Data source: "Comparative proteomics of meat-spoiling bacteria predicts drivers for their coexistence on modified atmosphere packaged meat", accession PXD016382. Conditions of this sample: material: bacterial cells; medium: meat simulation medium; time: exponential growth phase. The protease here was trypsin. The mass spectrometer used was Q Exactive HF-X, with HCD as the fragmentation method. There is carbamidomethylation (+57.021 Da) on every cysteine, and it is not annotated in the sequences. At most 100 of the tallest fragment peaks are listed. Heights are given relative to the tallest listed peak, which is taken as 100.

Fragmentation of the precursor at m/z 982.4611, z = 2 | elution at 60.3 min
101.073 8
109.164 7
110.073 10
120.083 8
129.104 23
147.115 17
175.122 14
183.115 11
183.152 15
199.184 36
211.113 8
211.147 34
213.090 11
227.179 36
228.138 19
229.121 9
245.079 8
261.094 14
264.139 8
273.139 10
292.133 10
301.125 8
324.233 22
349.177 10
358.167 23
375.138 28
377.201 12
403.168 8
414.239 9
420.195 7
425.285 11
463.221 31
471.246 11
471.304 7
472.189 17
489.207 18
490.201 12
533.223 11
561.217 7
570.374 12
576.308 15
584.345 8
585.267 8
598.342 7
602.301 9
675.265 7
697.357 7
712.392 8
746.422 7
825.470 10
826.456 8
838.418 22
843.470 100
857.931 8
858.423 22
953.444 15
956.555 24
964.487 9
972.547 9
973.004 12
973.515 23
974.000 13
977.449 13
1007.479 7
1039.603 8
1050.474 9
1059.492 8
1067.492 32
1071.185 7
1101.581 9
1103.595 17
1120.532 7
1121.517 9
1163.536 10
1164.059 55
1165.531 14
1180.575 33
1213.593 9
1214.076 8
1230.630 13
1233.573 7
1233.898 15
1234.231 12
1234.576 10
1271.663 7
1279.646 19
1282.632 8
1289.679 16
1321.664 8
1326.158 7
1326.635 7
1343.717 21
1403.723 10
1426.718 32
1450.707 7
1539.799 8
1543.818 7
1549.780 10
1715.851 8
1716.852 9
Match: MENWNWM(ox)LPGLINSDK
Est. probability: 0.90
Formula: C87H130N22O26S2; Theoretical neutral mass: 1962.8968 Da; Precursor mass error: +5.5 ppm; Bond coverage: 12 of 15; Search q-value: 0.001; Precursor neutral mass: 1962.908 Da; Order not fixed by the main ion series: M1-E2, G10-L11, S14-D15
Ion assignments:
- 129.104: y_1-H2O
- 147.115: y_1
- 261.094: b_2
- 349.177: y_3
- 375.138: b_3
- 463.221: y_4
- 533.223: a_4
- 561.217: b_4
- 576.308: y_5
- 675.265: b_5
- 746.422: y_7
- 843.470: y_8
- 956.555: y_9
- 1103.595: y_10
- 1271.663: y_11-H2O
- 1289.679: y_11
- 1403.723: y_12